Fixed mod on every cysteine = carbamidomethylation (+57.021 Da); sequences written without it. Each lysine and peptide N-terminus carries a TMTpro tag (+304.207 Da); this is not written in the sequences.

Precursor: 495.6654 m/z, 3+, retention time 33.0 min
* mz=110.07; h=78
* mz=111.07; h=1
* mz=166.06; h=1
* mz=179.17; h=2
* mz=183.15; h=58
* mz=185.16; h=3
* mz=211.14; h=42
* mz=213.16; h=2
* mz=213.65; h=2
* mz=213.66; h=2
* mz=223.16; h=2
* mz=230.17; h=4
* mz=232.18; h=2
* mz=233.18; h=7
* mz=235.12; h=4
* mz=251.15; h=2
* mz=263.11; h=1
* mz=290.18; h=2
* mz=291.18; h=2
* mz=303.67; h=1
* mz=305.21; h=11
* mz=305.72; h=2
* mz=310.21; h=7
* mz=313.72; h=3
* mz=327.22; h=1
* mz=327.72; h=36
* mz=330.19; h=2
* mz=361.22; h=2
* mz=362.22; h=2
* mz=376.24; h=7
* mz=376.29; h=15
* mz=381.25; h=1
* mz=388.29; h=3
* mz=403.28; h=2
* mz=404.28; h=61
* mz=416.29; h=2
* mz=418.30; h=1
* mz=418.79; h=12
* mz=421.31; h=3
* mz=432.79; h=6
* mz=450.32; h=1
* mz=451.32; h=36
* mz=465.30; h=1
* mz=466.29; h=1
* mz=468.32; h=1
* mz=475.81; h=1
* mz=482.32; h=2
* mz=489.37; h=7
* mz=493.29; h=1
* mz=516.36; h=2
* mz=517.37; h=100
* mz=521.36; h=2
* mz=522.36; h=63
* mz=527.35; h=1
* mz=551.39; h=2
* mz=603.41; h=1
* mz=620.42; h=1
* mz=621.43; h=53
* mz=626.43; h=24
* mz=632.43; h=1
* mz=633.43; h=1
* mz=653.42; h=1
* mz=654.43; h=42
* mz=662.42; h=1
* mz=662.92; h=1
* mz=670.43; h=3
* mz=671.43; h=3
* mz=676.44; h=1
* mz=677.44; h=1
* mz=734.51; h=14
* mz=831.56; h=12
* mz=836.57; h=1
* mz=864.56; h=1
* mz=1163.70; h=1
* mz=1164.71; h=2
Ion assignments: immonium H = 110.07 | int. PL-CO = 183.15 | int. LV-CO = 185.16 | int. PL = 211.14 | int. LV = 213.16 | int. LH-CO = 223.16 | int. HP = 235.12 | int. LH = 251.15 | tag ion = 305.21 | int. PLV = 310.21 | b3++ = 327.72 | b4++ = 376.24 | a1 = 376.29 | int. PLVA = 381.25 | b1 = 404.28 | y5++ = 416.29 | b5++ = 432.79 | y1 = 451.32 | b6++ = 482.32 | a2 = 489.37 | b2 = 517.37 | y2 = 522.36 | y3-H2O = 603.41 | y3 = 621.43 | a3 = 626.43 | b3 = 654.43 | y4 = 734.51 | y5 = 831.56 | a5 = 836.57 | b5 = 864.56
Call: VLHPLVAK
Confidence in the match: 0.99
Close rivals: none in contention
Mass error: +0.5 ppm
Explained intensity: 88%
Bonds covered: 7 of 7
Taxon: Homo sapiens
Neutral mass: 1483.974 Da
Termini: one end was not made by the enzyme

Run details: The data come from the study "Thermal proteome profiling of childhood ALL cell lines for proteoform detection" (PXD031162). The analysed material came from Homo sapiens. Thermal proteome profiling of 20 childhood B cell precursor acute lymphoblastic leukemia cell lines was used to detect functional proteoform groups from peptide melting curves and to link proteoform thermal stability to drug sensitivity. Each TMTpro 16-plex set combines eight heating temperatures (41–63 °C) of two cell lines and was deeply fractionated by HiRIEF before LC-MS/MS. The sample: material: cells; health: childhood B cell precursor acute lymphoblastic leukemia; extract: soluble protein after heat treatment; fraction: 56. Digestion: trypsin. Instrument: Q Exactive HF (fragmentation by HCD).